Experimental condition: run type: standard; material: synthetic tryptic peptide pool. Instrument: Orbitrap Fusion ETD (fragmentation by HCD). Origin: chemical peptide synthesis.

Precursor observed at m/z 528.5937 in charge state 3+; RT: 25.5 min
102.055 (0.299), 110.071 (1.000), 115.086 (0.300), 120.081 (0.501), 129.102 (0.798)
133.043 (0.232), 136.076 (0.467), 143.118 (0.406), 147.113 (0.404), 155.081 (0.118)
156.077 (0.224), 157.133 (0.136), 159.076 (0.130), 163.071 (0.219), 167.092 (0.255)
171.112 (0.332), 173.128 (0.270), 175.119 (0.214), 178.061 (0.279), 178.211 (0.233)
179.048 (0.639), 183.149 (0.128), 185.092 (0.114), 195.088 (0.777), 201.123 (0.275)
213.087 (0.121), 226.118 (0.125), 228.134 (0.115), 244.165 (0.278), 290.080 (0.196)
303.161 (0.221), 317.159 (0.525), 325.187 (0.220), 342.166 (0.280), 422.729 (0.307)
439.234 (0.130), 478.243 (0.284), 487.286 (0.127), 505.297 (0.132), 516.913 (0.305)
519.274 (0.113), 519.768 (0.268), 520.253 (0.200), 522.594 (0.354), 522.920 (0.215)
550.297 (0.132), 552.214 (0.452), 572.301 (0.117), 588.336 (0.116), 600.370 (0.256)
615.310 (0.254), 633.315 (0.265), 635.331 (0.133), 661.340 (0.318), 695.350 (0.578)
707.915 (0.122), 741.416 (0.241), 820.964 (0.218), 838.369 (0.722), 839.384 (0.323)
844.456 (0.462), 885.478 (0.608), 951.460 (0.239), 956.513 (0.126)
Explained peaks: 102.055 -> Imm-E, 110.071 -> Imm-H, 120.081 -> Imm-F, 133.043 -> Imm-C(cam), 167.092 -> a2, 179.048 -> y1, 195.088 -> b2, 290.080 -> y2-H2O, 317.159 -> b6++, 439.234 -> int. HSIT, 478.243 -> b5-H2O, 522.594 -> precursor-H2O+++, 522.920 -> precursor-NH3+++, 552.214 -> y4, 633.315 -> b6, 695.350 -> y12++, 838.369 -> y7, 839.384 -> y7 M+1, 951.460 -> y8
Peptide candidates:
  GHSITHLGTKPFEC[Carbamidomethyl], probability 0.90
PTMs: carbamidomethylation on C14
Theoretical neutral mass: 1582.7562 Da
Share of listed intensity explained: 42%
Cleavages seen: 5 of 13
Measured neutral mass: 1582.759 Da
Peptide ends: one end was not made by the enzyme